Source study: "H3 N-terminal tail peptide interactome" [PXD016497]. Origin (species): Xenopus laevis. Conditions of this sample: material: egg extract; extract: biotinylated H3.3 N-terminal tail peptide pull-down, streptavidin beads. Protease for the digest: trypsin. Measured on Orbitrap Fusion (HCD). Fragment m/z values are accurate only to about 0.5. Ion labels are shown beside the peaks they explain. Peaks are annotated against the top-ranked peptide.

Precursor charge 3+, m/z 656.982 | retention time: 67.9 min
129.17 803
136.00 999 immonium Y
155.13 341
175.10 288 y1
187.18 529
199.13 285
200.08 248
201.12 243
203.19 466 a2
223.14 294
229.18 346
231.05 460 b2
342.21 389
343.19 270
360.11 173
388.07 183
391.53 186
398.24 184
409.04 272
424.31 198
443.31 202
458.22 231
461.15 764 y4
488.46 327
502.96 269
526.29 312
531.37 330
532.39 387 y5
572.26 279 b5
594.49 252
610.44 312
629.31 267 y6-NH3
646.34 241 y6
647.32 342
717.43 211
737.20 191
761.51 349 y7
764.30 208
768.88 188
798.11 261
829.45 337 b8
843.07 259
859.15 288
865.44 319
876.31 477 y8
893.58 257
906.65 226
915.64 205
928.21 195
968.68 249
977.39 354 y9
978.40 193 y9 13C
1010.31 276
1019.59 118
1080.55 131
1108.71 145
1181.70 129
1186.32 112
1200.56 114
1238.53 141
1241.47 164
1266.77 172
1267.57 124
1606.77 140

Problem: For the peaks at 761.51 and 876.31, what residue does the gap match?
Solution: Spacing 114.80 -> aspartate (D), residue mass 115.03.

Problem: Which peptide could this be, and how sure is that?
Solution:
1. VMVELLGSYTDDNASQAR	99%

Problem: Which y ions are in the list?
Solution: y1, y4, y5, y6, y7, y8 and y9.